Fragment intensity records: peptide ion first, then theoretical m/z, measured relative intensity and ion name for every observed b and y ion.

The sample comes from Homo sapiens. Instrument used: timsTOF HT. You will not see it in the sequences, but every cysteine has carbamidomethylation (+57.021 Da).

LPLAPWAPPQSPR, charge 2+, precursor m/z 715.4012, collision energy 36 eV
<peaks>
211.144: 100 "b2"
324.228: 41 "b3"
395.265: 43 "b4"
584.315: 31 "y5"
678.397: 37 "b6"
681.368: 24 "y6"
749.434: 41 "b7"
752.405: 36 "y7"
938.484: 62 "y8"
1035.537: 46 "y9"
1106.574: 89 "y10"
1219.658: 23 "y11"
</peaks>

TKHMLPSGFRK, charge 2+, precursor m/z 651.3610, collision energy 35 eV
<peaks>
498.249: 63 "b4"
507.304: 93 "y4"
594.336: 41 "y5"
611.333: 100 "b5"
691.389: 44 "y6"
804.473: 38 "y7"
935.513: 86 "y8"
1072.572: 58 "y9"
</peaks>

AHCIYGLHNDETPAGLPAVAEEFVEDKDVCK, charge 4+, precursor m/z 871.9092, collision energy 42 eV
<peaks>
482.218: 51 "b4"
649.334: 30 "y5"
655.783: 92 "b11++"
706.307: 47 "b12++"
734.835: 71 "y12++"
784.369: 48 "y13++"
790.352: 55 "b14++"
815.387: 33 "b7"
868.414: 51 "y15++"
875.404: 31 "b16++"
924.956: 42 "y16++"
1139.540: 33 "y9"
1411.606: 100 "b12"
1468.662: 30 "y12"
</peaks>

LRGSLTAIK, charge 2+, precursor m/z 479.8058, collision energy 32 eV
<peaks>
260.197: 59 "y2"
414.246: 41 "b4"
527.330: 100 "b5"
628.378: 52 "b6"
689.419: 35 "y7"
699.415: 81 "b7"
812.499: 41 "b8"
</peaks>

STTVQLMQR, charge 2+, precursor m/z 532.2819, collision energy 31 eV
<peaks>
290.135: 88 "b3"
303.178: 56 "y2"
389.203: 69 "b4"
434.218: 31 "y3"
547.302: 38 "y4"
675.361: 92 "y5"
774.429: 40 "y6"
875.477: 100 "y7"
</peaks>

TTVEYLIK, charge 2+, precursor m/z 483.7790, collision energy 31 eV
<peaks>
260.197: 45 "y2"
373.281: 100 "y3"
431.214: 20 "b4"
536.344: 37 "y4"
665.387: 77 "y5"
764.455: 32 "y6"
865.503: 77 "y7"
</peaks>

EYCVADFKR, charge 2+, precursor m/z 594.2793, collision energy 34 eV
<peaks>
293.113: 30 "b2"
303.214: 45 "y2"
450.282: 54 "y3"
453.144: 23 "b3"
565.309: 64 "y4"
636.346: 100 "y5"
735.415: 36 "y6"
895.445: 16 "y7"
</peaks>

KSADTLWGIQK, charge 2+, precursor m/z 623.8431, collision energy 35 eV
<peaks>
275.171: 49 "y2"
287.171: 10 "b3"
388.255: 95 "y3"
402.198: 51 "b4"
445.277: 82 "y4"
503.246: 48 "b5"
616.330: 90 "b6"
631.356: 100 "y5"
744.440: 11 "y6"
802.409: 27 "b7"
845.488: 15 "y7"
859.431: 26 "b8"
960.515: 21 "y8"
972.515: 14 "b9"
1031.552: 51 "y9"
1100.573: 15 "b10"
1118.584: 66 "y10"
</peaks>

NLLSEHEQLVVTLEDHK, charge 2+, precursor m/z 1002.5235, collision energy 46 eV
<peaks>
341.218: 100 "b3"
742.373: 81 "y6"
841.441: 55 "y7"
951.453: 60 "b8"
1163.605: 98 "b10"
1363.722: 81 "b12"
</peaks>

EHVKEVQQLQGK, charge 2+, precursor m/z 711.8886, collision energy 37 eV
<peaks>
267.109: 66 "b2"
332.193: 60 "y3"
366.177: 71 "b3"
445.277: 56 "y4"
494.272: 34 "b4"
573.336: 37 "y5"
701.394: 54 "y6"
722.383: 39 "b6"
800.462: 100 "y7"
929.505: 36 "y8"
1057.600: 56 "y9"
1091.584: 54 "b9"
1156.668: 50 "y10"
1219.643: 41 "b10"
</peaks>

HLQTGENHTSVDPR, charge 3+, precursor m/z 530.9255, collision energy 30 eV
<peaks>
251.150: 54 "b2"
272.172: 59 "y2"
459.215: 100 "b8++"
480.257: 45 "b4"
486.267: 33 "y4"
573.299: 94 "y5"
602.789: 61 "b11++"
660.302: 72 "b12++"
674.347: 19 "y6"
780.363: 48 "b7"
</peaks>

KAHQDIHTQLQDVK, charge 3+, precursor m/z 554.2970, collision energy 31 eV
<peaks>
246.181: 70 "y2"
290.646: 49 "b5++"
337.198: 43 "b3"
361.208: 34 "y3"
415.717: 37 "b7++"
416.232: 26 "y7++"
465.257: 37 "b4"
466.241: 19 "b8++"
484.762: 54 "y8++"
489.267: 15 "y4"
530.270: 42 "b9++"
541.304: 26 "y9++"
580.284: 97 "b5"
586.812: 100 "b10++"
598.817: 24 "y10++"
602.351: 21 "y5"
650.841: 47 "b11++"
662.846: 23 "y11++"
693.368: 29 "b6"
708.355: 88 "b12++"
730.409: 29 "y6"
731.376: 79 "y12++"
757.889: 41 "b13++"
766.894: 62 "y13++"
830.427: 52 "b7"
831.457: 56 "y7"
931.474: 22 "b8"
968.516: 11 "y8"
1059.533: 15 "b9"
1081.600: 18 "y9"
1196.627: 19 "y10"
1324.686: 27 "y11"
</peaks>

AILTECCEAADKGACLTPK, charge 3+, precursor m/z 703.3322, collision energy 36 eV
<peaks>
244.166: 64 "y2"
298.213: 100 "b3"
345.213: 35 "y3"
399.260: 27 "b4"
618.328: 60 "y5"
746.387: 26 "y7"
790.847: 49 "y14++"
855.368: 36 "y15++"
874.482: 28 "y8"
905.892: 45 "y16++"
962.434: 81 "y17++"
989.508: 37 "y9"
1131.583: 19 "y11"
1260.625: 28 "y12"
</peaks>